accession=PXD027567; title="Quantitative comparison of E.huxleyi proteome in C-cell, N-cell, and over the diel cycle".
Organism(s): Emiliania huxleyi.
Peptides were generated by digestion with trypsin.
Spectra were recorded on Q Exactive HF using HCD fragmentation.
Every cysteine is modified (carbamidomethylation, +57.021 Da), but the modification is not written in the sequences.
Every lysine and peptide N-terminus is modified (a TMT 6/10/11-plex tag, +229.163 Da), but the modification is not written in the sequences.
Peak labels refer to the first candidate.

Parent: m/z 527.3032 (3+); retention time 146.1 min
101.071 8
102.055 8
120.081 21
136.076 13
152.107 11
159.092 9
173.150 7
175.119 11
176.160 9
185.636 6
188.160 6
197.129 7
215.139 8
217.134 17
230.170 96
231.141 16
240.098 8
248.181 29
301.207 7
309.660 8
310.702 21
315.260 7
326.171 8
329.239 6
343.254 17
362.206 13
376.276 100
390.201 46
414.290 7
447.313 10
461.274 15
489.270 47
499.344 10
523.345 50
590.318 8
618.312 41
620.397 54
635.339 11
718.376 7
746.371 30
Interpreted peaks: 376.276 y1; 523.345 y2; 620.397 y3; 310.702 y3++; 390.201 b1; 489.270 b2; 618.312 b3; 746.371 b4; 362.206 a1; 461.274 a2; 590.318 a3; 718.376 a4; 197.129 LT-H2O internal; 215.139 LT internal; 101.071 imm(Q); 102.055 imm(E); 120.081 imm(F); 230.170 intact tag
Matches:
- CVEQLTPFK 0.99
Precursor mass error: +2.0 ppm
Backbone bonds with an ion: 7 of 8
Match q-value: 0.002
Precursor neutral mass: 1578.888 Da
Specificity: one end was not made by the enzyme
Stretches of unproven order: L5-T6